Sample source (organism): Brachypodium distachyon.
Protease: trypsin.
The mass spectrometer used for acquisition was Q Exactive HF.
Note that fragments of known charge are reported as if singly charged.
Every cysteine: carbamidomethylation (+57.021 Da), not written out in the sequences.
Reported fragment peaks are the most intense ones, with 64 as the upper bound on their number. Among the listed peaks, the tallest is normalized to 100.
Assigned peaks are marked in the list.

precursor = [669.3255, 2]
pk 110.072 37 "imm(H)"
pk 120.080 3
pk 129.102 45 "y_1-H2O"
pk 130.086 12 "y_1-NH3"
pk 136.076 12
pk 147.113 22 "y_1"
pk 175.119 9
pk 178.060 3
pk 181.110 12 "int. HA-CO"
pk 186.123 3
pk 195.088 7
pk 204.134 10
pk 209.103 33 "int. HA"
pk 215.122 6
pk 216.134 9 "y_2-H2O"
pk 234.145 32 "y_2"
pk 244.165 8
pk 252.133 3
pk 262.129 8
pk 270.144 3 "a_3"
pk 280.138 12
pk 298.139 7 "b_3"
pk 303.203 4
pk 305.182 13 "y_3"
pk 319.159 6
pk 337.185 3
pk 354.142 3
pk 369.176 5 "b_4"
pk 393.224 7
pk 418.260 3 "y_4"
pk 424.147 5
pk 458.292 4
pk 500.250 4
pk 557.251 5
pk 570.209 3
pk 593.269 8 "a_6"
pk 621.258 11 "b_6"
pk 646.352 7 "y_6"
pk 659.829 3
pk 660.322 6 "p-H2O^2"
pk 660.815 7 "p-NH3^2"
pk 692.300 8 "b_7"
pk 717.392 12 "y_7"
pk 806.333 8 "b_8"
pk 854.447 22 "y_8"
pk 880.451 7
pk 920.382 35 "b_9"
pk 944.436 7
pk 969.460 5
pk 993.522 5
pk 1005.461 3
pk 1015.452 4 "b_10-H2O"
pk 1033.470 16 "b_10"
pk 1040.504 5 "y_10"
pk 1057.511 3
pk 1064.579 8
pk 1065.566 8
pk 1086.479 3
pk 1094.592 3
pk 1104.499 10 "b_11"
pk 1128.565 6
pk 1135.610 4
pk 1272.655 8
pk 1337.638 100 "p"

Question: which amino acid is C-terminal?
Residue: lysine (K).

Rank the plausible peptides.
* [-17.0265]-QSVADHANNLASK [0.99]